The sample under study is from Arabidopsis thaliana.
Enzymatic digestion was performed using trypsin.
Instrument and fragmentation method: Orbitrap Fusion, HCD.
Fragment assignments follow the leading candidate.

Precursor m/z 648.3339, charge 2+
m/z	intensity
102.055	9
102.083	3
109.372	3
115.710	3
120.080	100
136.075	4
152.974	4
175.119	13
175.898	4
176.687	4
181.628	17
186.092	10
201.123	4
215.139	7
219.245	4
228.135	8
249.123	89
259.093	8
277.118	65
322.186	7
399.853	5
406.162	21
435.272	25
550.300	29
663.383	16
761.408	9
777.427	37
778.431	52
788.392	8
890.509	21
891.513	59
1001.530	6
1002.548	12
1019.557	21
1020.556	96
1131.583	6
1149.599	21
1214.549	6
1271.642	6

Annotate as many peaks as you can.
y1 +R 175.12, y2 +F 322.19, y3 +L 435.27, y4 +D 550.30, y5 +I 663.38, y6 +N 777.43, y7 +L 890.51, y8 +E 1019.56, b2 +FE 277.12, b3 +E 406.16, a2 249.12, internal LN 228.14, internal EE 259.09, E immonium 102.06, F immonium 120.08

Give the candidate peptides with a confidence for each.
FEELNIDLFR, probability 0.99